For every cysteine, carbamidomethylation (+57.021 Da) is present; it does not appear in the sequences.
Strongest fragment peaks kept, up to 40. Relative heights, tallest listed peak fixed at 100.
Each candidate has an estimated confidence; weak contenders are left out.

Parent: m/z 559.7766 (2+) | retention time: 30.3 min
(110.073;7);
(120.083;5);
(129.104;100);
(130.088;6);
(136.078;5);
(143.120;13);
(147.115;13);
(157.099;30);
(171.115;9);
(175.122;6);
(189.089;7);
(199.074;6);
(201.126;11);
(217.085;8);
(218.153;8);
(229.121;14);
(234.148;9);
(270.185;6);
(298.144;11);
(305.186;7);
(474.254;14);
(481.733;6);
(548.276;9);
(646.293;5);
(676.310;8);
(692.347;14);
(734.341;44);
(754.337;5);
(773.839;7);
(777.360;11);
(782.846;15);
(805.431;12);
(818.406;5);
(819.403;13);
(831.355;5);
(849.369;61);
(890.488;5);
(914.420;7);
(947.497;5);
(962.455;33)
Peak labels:
  147.12 y1 +K
  234.15 y2 +S
  305.19 y3 +A
  548.28 y5 +NE
  734.34 y7 +GE
  849.37 y8 +N(+0.98)
  962.46 y9 +L
  481.73 y9²⁺
  157.10 b2 +GV
  270.19 b3 +L
  130.09 y1-NH3
  831.36 y8-H2O
  129.10 a2
  201.13 internal LN(+0.98)-CO
  229.12 internal LN(+0.98)
Peptide: GVLN(+0.98)GENEASK
Conf.: 99%
PTMs: deamidation on N4
Monoisotopic mass: 1117.5251 Da
Share of listed intensity explained: 63%
Bond coverage: 7 of 10
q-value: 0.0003
Protein: Valine--tRNA ligase (valS, A0AAW9KDL0)
Protein's organism: Carnobacterium maltaromaticum
Residues whose order the peaks leave open: G1-V2, G5-E6, N7-E8

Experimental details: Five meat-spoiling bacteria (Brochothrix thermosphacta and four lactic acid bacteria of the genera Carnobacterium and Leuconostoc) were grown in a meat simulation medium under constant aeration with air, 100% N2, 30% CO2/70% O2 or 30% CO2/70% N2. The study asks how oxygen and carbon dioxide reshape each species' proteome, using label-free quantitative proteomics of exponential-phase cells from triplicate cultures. Sample details: material: bacterial cells; medium: meat simulation medium; time: exponential growth phase. The digesting enzyme was trypsin. Data were collected with HCD fragmentation on Q Exactive HF-X.